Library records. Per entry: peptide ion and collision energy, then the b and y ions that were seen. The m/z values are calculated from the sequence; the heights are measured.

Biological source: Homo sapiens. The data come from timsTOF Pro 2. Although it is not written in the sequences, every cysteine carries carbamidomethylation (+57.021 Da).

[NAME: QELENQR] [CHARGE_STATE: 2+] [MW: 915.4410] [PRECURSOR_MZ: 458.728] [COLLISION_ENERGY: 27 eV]
303.18(351) "y2"
417.22(488) "y3"
546.26(999) "y4"
659.35(686) "y5"
788.39(175) "y6"
$$$$

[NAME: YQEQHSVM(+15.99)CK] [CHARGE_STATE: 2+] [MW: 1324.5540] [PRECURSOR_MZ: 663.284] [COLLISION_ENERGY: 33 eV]
292.13(833) "b2"
307.14(740) "y2"
421.17(703) "b3"
454.18(481) "y3"
549.23(870) "b4"
553.25(222) "y4"
640.28(888) "y5"
686.29(796) "b5"
773.32(462) "b6"
777.34(703) "y6"
905.40(462) "y7"
1019.43(999) "b8"
1034.44(888) "y8"
$$$$

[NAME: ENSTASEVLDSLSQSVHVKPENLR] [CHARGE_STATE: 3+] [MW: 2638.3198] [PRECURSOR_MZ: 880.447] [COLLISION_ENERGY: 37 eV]
244.09(999) "b2"
331.12(333) "b3"
628.34(602) "y5"
697.38(666) "y12++"
719.28(428) "b7"
756.44(159) "y6"
797.44(856) "y14++"
818.35(777) "b8"
854.95(460) "y15++"
855.50(190) "y7"
911.49(840) "y16++"
931.44(159) "b9"
942.45(396) "b18++"
961.03(412) "y17++"
992.56(412) "y8"
1046.46(159) "b10"
1069.07(476) "y19++"
1104.58(856) "y20++"
$$$$

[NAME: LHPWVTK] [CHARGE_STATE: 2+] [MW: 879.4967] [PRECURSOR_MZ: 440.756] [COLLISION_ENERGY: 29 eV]
248.16(185) "y2"
251.15(831) "b2"
347.23(999) "y3"
533.31(705) "y4"
534.28(84) "b4"
630.36(638) "y5"
633.35(235) "b5"
767.42(428) "y6"
$$$$

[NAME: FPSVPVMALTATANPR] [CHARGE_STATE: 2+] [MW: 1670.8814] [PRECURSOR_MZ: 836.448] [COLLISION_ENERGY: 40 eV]
332.16(736) "b3"
386.21(210) "y3"
431.23(894) "b4"
629.34(561) "y6"
730.38(999) "y7"
758.39(859) "b7"
843.47(701) "y8"
914.51(789) "y9"
1241.67(350) "y12"
$$$$

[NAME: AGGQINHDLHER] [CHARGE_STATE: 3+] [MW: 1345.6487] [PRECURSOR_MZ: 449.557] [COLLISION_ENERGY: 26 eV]
221.11(156) "y3++"
277.66(221) "y4++"
304.16(454) "y2"
314.15(144) "b4"
397.18(144) "b8++"
403.70(150) "y6++"
441.22(413) "y3"
460.72(755) "y7++"
517.26(298) "y8++"
522.25(168) "b10++"
554.30(195) "y4"
581.29(203) "y9++"
586.78(195) "b11++"
609.80(342) "y10++"
638.31(999) "y11++"
669.33(613) "y5"
678.33(44) "b7"
793.36(127) "b8"
806.39(283) "y6"
920.43(321) "y7"
1033.52(77) "y8"
$$$$

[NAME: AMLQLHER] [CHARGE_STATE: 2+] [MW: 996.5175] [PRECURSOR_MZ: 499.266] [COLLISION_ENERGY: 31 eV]
304.16(99) "y2"
316.17(477) "b3"
441.22(855) "y3"
444.23(441) "b4"
554.30(999) "y4"
682.36(999) "y5"
694.37(270) "b6"
795.45(711) "y6"
926.49(333) "y7"
$$$$

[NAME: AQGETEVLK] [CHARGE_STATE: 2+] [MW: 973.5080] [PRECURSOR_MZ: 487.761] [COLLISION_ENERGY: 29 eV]
200.10(30) "b2"
257.12(183) "b3"
260.20(210) "y2"
359.27(228) "y3"
386.17(69) "b4"
488.31(69) "y4"
589.36(399) "y5"
616.26(69) "b6"
715.33(36) "b7"
718.40(120) "y6"
775.42(999) "y7"
903.48(84) "y8"
$$$$

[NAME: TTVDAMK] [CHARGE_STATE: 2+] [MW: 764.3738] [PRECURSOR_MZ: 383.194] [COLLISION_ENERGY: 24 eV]
278.15(672) "y2"
349.19(826) "y3"
464.22(903) "y4"
488.24(160) "b5"
563.29(999) "y5"
619.28(243) "b6"
664.33(897) "y6"
$$$$

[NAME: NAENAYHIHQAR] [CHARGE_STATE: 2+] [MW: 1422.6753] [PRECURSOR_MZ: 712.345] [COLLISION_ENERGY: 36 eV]
315.13(999) "b3"
374.21(567) "y3"
429.17(783) "b4"
500.21(135) "b5"
511.27(770) "y4"
624.36(513) "y5"
663.27(310) "b6"
761.42(500) "y6"
800.33(324) "b7"
913.42(297) "b8"
924.48(135) "y7"
995.52(716) "y8"
1050.48(391) "b9"
$$$$

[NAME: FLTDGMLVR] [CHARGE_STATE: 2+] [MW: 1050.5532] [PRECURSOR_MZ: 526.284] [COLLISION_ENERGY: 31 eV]
261.16(269) "b2"
387.27(263) "y3"
518.31(616) "y4"
575.33(999) "y5"
690.36(371) "y6"
791.41(939) "y7"
904.49(150) "y8"
$$$$

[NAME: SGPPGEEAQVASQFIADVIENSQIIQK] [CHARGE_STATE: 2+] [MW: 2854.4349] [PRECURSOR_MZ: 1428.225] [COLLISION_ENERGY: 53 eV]
388.26(941) "y3"
501.34(577) "y4"
525.23(211) "b6"
716.43(442) "y6"
725.31(788) "b8"
853.37(519) "b9"
959.52(192) "y8"
1023.47(211) "b11"
1286.70(999) "y11"
$$$$

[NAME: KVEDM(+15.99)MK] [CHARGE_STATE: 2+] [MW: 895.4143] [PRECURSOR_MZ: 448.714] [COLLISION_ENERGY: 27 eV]
278.15(380) "y2"
357.21(201) "b3"
425.19(92) "y3"
472.24(170) "b4"
540.22(222) "y4"
619.28(170) "b5"
669.26(999) "y5"
750.32(297) "b6"
768.33(358) "y6"
$$$$

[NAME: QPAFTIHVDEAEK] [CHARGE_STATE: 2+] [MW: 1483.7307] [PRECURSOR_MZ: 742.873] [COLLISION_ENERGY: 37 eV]
276.16(999) "y2"
297.16(182) "b3"
347.19(999) "y3"
476.24(348) "y4"
591.26(575) "y5"
658.36(363) "b6"
690.33(318) "y6"
827.39(878) "y7"
940.47(348) "y8"
1041.52(151) "y9"
1259.63(333) "y11"
1356.68(151) "y12"
$$$$